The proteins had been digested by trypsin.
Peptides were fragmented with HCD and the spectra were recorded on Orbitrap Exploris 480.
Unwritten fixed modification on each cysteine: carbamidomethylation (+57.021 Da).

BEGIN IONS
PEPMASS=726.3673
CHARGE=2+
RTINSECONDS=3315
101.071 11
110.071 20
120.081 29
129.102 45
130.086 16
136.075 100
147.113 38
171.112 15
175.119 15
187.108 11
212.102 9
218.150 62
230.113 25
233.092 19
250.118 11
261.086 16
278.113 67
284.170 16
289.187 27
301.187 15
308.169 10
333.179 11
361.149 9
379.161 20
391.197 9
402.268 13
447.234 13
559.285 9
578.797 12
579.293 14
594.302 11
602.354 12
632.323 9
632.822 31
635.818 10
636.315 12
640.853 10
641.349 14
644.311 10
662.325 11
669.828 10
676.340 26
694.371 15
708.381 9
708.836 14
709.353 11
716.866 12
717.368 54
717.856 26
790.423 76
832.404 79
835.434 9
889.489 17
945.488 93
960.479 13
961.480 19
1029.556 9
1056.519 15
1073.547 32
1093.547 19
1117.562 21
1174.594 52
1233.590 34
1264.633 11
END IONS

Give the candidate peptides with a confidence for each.
#1 IGSTGM(+15.99)VPVFYHK (0.99)

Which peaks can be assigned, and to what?
110.07 H immonium | 120.08 F immonium | 129.10 y1-H2O | 130.09 y1-NH3 | 136.08 Y immonium | 147.11 y1 | 171.11 b2 | 284.17 y2 | 447.23 y3 | 594.30 y4 | 644.31 b7-H2O | 669.83 y12++ | 676.34 y5-NH3 | 694.37 parent-CH4SO++ | 717.37 parent-H2O++ | 717.86 parent-NH3++ | 790.42 y6 | 889.49 y7 | 1029.56 y9-CH4SO | 1093.55 y9
Likely co-fragmented peptide: YNTQLDDAEIAAK [z=2] - 218.15 y2 | 278.11 b2 | 289.19 y3 | 379.16 b3 | 402.27 y4 | 832.40 y8 | 945.49 y9 | 1073.55 y10 | 1174.59 y11